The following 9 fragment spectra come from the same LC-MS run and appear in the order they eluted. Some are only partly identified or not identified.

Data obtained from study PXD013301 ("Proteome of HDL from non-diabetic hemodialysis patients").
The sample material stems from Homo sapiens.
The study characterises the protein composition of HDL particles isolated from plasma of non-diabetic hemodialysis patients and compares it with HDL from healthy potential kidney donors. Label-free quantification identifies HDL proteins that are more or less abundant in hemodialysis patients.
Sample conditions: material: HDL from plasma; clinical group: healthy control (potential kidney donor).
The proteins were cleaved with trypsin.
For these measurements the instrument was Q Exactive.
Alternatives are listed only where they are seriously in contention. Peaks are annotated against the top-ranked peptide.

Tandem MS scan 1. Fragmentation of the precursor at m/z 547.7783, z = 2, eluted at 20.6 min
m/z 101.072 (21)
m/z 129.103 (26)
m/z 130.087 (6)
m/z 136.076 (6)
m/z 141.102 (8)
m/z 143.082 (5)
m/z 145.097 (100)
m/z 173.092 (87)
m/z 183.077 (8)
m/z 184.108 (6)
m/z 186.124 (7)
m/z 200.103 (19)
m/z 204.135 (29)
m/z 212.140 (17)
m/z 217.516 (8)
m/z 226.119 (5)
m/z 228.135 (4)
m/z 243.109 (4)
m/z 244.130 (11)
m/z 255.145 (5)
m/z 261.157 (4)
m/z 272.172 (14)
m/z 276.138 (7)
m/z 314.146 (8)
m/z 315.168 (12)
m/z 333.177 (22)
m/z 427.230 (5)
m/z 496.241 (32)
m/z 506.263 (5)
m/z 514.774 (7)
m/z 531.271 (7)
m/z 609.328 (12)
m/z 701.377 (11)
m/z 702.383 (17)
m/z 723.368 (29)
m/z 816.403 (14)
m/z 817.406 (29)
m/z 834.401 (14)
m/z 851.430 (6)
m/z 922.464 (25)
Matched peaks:
333.177 y(2)
496.241 y(3)
609.328 y(4)
723.368 y(5)
851.430 y(6)
922.464 y(7)
173.092 b(2)
244.130 b(3)
129.103 y(1)-H2O
130.087 y(1)-NH3
315.168 y(2)-H2O
834.401 y(6)-NH3
226.119 b(3)-H2O
145.097 a(2)
143.082 int. AA
200.103 int. AQ
228.135 int. NL
243.109 int. QN
314.146 int. AQN
427.230 int. AQNL
101.072 Q immonium
136.076 Y immonium
Potential peptides:
* TAAQNLYE(+57.02)K, tentative
* TAAQNLYEK(+57.02), doubtful
Too few site-determining ions to place the modification firmly.

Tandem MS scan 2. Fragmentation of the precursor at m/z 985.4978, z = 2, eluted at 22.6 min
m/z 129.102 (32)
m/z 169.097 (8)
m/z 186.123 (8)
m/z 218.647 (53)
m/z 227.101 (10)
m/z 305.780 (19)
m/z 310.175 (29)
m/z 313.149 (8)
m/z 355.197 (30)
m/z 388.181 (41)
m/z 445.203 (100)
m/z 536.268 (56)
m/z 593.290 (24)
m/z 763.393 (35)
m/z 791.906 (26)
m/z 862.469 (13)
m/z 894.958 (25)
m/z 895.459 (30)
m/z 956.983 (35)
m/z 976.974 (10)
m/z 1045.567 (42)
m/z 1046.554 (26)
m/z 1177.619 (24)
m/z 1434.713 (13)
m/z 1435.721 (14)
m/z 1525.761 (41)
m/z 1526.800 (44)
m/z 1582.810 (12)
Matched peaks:
310.175 y(2)
536.268 y(4)
1177.619 y(10)
1525.761 y(13)
763.393 y(13) 2+
445.203 b(4)
1434.713 b(13)
894.958 b(16) 2+
313.149 b(3)-NH3
976.974 precursor-NH3 2+
169.097 int. PA
186.123 int. GK
227.101 int. PE
355.197 int. PEK
895.459 b(16) 2+ isotope
1435.721 b(13) isotope
Potential peptides:
* (+57.02)-SGKDPNHFRPAGLPEKY, doubtful
* SGK(+57.02)DPNHFRPAGLPEKY, doubtful
Too few site-determining ions to place the modification firmly.

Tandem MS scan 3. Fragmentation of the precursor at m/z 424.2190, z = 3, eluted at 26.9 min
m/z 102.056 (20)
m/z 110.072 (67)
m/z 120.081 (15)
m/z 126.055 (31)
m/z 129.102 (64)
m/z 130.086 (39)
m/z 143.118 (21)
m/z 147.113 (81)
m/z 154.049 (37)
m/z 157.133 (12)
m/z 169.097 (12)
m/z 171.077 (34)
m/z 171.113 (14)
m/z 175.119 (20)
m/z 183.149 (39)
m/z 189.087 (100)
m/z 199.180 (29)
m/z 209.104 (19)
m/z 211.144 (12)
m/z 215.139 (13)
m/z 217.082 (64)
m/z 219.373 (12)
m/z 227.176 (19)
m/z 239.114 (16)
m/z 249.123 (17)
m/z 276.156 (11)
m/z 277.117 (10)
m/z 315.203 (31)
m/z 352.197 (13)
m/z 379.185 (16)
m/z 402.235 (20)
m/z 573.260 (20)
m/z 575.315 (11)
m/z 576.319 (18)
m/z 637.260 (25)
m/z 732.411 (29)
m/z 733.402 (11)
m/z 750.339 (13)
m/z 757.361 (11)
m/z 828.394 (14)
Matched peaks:
147.113 y(1)
315.203 y(3)
402.235 y(4)
757.361 y(6)
379.185 y(6) 2+
828.394 y(7)
217.082 b(2)
129.102 y(1)-H2O
130.086 y(1)-NH3
189.087 a(2)
169.097 int. PA
199.180 int. IL-CO
209.104 int. AH
227.176 int. IL
102.056 E immonium
110.072 H immonium
Potential peptides:
* SEILAHW(+31.99)SPAK, fairly confident
Mods: dioxidation on W7; Cleavages seen: 6 of 10

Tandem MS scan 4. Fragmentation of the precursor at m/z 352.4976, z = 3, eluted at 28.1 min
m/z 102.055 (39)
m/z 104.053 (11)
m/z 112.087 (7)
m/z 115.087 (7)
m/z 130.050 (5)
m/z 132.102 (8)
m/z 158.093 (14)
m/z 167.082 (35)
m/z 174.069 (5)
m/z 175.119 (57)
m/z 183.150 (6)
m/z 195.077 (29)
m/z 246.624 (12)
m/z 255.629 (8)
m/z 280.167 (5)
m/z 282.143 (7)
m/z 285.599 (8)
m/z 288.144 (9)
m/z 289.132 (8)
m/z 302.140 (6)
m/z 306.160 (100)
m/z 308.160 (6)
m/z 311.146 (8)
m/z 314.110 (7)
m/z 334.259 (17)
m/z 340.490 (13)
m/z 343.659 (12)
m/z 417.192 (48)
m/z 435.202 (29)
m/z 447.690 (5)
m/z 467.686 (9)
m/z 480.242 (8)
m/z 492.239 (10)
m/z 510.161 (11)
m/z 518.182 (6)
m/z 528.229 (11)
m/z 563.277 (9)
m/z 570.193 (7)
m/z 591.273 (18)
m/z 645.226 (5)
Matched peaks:
175.119 y(1)
306.160 y(2)
435.202 y(3)
645.226 y(5)
158.093 y(1)-NH3
289.132 y(2)-NH3
417.192 y(3)-H2O
570.193 y(4)-H2O
285.599 y(4)-H2O 2+
314.110 y(5)-H2O 2+
280.167 b(3)-H2O
102.055 E immonium
104.053 M immonium
112.087 R-NH3 immonium
Potential peptides:
* LSPLGEEMR with an aluminium ion in place of three protons (+23.958 Da); the site is not settled, fairly confident

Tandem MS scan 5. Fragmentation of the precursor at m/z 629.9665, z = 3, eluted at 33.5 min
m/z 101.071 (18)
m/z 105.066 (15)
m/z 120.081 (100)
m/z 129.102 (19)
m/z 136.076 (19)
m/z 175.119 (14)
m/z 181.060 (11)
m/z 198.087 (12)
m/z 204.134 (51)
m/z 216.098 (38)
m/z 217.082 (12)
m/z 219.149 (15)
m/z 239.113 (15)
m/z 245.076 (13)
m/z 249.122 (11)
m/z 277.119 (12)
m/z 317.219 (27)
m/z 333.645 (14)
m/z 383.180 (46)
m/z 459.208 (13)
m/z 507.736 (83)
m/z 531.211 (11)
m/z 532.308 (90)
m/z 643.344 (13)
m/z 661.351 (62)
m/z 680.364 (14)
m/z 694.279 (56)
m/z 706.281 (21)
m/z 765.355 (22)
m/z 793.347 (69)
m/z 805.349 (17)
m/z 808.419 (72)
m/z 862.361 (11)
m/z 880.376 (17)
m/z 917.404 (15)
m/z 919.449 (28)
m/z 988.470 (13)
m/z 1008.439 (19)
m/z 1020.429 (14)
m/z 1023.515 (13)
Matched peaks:
175.119 y(1)
919.449 y(7)
249.122 b(2)
793.347 b(6)
880.376 b(7)
988.470 y(8)-H2O
862.361 b(7)-H2O
765.355 a(6)
101.071 Q immonium
120.081 F immonium
Potential peptides:
* TFQEWTSSLDKDC(+57.02)IR via the M+2 peak, doubtful

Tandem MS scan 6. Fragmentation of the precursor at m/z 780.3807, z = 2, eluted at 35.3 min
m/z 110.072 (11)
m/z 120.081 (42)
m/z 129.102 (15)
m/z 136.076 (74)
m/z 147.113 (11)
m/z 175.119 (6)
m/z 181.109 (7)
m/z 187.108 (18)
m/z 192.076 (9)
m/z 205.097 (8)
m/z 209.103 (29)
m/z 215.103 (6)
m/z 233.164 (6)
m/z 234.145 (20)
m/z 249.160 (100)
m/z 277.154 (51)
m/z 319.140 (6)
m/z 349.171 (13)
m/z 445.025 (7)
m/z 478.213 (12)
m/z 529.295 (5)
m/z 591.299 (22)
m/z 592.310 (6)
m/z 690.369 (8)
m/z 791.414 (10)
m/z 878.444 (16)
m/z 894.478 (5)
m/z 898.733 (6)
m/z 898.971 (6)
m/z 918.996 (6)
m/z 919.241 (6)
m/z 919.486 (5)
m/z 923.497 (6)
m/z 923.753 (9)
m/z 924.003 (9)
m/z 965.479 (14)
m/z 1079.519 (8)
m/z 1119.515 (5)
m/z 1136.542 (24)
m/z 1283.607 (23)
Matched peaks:
147.113 y(1)
234.145 y(2)
349.171 y(3)
478.213 y(4)
591.299 y(5)
690.369 y(6)
791.414 y(7)
878.444 y(8)
965.479 y(9)
1079.519 y(10)
1136.542 y(11)
1283.607 y(12)
277.154 b(2)
129.102 y(1)-H2O
1119.515 y(11)-NH3
249.160 a(2)
205.097 int. FG
319.140 int. FGN
120.081 F immonium
136.076 Y immonium
Potential peptides:
* YLFGNSSTVLEDSK, confident
Mods: none; Cleavages seen: 12 of 13

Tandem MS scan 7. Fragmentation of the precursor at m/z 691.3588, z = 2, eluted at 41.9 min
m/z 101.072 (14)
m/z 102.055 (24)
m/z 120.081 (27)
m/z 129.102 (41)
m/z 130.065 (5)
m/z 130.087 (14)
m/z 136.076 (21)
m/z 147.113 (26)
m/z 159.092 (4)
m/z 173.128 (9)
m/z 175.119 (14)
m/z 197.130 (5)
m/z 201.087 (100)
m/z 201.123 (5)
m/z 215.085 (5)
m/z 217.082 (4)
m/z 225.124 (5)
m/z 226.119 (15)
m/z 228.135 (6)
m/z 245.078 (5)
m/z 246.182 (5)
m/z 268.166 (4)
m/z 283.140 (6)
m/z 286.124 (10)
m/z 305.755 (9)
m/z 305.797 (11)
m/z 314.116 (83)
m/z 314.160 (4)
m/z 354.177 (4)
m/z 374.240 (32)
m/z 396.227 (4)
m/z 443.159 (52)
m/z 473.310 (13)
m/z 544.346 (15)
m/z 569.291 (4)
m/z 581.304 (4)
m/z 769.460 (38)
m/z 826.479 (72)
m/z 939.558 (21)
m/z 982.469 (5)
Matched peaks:
147.113 y(1)
246.182 y(2)
374.240 y(4)
473.310 y(5)
544.346 y(6)
769.460 y(8)
826.479 y(9)
939.558 y(10)
314.116 b(3)
443.159 b(4)
129.102 y(1)-H2O
130.087 y(1)-NH3
215.085 a(2)
286.124 a(3)
201.087 int. AE
226.119 int. PQ
228.135 int. AVG
268.166 int. LGP
283.140 int. GPQ
354.177 int. GPQA
396.227 int. LGPQ
101.072 Q immonium
102.055 E immonium
Potential peptides:
* C(+39.99)VAELGPQAVGAVK, leaning

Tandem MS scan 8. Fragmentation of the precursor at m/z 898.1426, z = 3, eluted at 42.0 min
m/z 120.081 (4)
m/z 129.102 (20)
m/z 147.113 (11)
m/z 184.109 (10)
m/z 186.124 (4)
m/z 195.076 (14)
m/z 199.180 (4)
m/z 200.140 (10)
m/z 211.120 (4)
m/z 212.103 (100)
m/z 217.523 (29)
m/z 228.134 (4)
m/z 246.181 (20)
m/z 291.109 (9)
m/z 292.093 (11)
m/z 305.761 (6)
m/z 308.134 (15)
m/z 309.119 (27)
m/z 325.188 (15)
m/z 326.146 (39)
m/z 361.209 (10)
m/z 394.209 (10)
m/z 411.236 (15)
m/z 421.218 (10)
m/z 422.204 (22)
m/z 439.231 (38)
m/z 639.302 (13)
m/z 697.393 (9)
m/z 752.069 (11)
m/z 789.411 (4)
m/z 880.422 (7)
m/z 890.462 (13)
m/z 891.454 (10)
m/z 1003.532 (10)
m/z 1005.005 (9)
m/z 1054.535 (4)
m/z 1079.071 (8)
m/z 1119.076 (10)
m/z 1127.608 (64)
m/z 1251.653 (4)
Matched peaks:
147.113 y(1)
246.181 y(2)
361.209 y(3)
789.411 y(7)
890.462 y(8)
1079.071 y(19) 2+
1127.608 y(20) 2+
212.103 b(2)
326.146 b(3)
439.231 b(4)
129.102 y(1)-H2O
1119.076 y(20)-NH3 2+
195.076 b(2)-NH3
308.134 b(3)-H2O
309.119 b(3)-NH3
421.218 b(4)-H2O
422.204 b(4)-NH3
184.109 a(2)
411.236 a(4)
200.140 int. NL-CO
228.134 int. NL
325.188 int. PNL
639.302 int. PPETVD
Potential peptides:
* NPNLPPETVDSLK(+57.02)NILTSNNIDVK, doubtful
* NPNLPPE(+57.02)TVDSLKNILTSNNIDVK, doubtful
* NPNLPPETVD(+57.02)SLKNILTSNNIDVK, doubtful
Too few site-determining ions to place the modification firmly.

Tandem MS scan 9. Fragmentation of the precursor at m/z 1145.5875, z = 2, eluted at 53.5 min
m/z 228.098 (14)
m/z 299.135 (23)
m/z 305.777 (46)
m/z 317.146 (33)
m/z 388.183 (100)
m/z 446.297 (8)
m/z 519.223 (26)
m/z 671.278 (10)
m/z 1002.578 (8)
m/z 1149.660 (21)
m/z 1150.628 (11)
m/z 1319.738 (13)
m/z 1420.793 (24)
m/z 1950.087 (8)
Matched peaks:
446.297 y(4)
1002.578 y(9)
1149.660 y(10)
1319.738 y(12)
1420.793 y(13)
317.146 b(3)
388.183 b(4)
519.223 b(5)
228.098 b(2)-H2O
299.135 b(3)-H2O
Potential peptides:
* (+57.02)-STAAMSTYTGIFTDQVLSVLK, tentative